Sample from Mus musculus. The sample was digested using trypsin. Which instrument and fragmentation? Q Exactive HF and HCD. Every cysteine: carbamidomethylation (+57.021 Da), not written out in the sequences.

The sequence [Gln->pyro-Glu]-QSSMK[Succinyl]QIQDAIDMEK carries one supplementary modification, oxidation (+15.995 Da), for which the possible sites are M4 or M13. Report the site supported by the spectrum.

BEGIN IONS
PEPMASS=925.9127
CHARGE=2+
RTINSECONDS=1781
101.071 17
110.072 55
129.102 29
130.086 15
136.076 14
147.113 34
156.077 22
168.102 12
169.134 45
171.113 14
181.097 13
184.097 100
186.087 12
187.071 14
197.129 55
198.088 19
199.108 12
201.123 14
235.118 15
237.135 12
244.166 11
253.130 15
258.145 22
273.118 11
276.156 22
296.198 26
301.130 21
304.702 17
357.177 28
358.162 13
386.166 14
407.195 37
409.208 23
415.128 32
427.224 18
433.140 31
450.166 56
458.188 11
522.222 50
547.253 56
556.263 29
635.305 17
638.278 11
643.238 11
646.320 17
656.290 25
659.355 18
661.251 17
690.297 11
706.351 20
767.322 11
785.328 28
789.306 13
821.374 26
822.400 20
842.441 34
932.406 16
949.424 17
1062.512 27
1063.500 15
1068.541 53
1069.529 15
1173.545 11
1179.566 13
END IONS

Ion evidence (y3 at 407.195, b4 at 433.140 and y4 at 522.222) fits M4, not M13. [Gln->pyro-Glu]-QSSM[Oxidation]K[Succinyl]QIQDAIDMEK, with M4 as the site.

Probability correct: 99%
Marked peaks:
147.11	y1
276.16	y2
407.20	y3
522.22	y4
635.31	y5
706.35	y6
821.37	y7
949.42	y8
1062.51	y9
433.14	b4
661.25	b5
789.31	b6
129.10	y1-H2O
130.09	y1-NH3
258.15	y2-H2O
932.41	y8-NH3
1173.55	y10-NH3
415.13	b4-H2O
643.24	b5-H2O
656.29	b11-H2O++
357.18	IQD internal
101.07	immonium Q